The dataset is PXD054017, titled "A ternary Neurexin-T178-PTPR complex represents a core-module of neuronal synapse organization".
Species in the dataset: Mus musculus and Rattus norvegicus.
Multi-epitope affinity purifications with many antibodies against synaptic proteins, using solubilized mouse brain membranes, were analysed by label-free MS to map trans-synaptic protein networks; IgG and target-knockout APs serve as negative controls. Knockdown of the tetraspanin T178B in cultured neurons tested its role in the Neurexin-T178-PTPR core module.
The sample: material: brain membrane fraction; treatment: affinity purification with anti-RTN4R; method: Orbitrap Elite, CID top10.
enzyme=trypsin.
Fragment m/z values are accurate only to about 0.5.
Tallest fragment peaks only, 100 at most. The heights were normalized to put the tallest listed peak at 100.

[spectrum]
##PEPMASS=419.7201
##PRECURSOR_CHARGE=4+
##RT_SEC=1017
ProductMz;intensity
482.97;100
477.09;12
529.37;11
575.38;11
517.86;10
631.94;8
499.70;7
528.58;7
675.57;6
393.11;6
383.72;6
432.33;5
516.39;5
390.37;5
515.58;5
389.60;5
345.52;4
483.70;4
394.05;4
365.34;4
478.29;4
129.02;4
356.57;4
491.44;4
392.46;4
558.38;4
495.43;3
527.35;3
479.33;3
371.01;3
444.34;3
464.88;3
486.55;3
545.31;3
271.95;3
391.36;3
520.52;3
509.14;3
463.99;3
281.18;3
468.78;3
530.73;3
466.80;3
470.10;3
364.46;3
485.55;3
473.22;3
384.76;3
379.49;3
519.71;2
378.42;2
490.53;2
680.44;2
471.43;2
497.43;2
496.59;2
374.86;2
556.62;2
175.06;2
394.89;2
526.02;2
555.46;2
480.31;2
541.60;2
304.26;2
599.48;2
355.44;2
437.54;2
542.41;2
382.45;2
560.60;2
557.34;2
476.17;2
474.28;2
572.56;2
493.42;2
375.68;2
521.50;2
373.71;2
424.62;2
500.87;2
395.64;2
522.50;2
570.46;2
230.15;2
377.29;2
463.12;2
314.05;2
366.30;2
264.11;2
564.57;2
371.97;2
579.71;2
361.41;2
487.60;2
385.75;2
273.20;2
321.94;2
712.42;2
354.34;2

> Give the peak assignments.
175.06: y1
432.33: y3
517.86: y8++
575.38: y9++
482.97: y12+++
527.35: b5
477.09: y12-H2O+++

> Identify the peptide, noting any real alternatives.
{"TKPSLDSTREEKER": "99%"}

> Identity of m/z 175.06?
m/z 175.06 is due to y1, that is, the last residue (R), charge 1+.